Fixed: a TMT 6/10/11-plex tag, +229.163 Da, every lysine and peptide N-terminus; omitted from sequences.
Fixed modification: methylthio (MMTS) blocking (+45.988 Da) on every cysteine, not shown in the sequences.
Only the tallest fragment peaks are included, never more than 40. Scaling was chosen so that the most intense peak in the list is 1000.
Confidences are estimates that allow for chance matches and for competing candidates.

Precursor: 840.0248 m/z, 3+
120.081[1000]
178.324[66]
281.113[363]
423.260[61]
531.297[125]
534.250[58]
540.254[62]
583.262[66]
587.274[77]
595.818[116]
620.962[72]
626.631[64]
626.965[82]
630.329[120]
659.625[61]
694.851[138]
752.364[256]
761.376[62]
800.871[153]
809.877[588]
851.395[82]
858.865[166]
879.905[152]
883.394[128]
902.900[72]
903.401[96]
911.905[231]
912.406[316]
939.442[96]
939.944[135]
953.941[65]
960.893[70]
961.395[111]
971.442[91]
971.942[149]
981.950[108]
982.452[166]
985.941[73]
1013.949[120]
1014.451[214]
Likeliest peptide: KEESEES(ph)EDDM(ox)GFGLFD (confidence 99%)
PTMs: phosphorylation on S7 and oxidation on M11 | Calculated mass: 2517.0548 Da | Mass error: -0.9 ppm | Intensity explained: 66% | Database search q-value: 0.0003 | Organism: Mus musculus | Stretches of unproven order: K1-E3, S4-E5, S7-D10, M11-G12, F13-L15, F16-D17
Fragment assignments: [(120.08, "imm(F)"), (281.11, "y2"), (423.26, "b3^2"), (531.30, "b5^2"), (595.82, "b6^2"), (630.33, "b7-H3PO4^2"), (694.85, "b8-H3PO4^2"), (752.36, "b9-H3PO4^2"), (809.88, "b10-H3PO4^2"), (858.87, "b10^2"), (883.39, "b11-H3PO4^2"), (911.91, "b12-H3PO4^2"), (912.41, "b12-H3PO4^2 13C"), (960.89, "b12^2"), (961.40, "b12^2 13C"), (1013.95, "b14-H3PO4^2"), (1014.45, "b14-H3PO4^2 13C")]

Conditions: Derived from Mus musculus. The study asks how the natural compound Corylin delays aging in mice, using proteome, phosphoproteome and lysine acetylome profiling of quadriceps, kidney and liver from male and female mice. Young, aged, and aged Corylin-treated mice are compared, with samples multiplexed by TMT 10-plex labeling alongside a pooled reference channel. These runs are the phosphoproteome part. Sample conditions: strain: C57BL/6J; material: quadriceps muscle; extract: TiO2 phosphopeptide enrichment (acetyl-lysine flow-through); sex: female; mixed groups: young, aged, aged + Corylin, pooled reference. Digested with trypsin. The measurements were made on Orbitrap Fusion Lumos.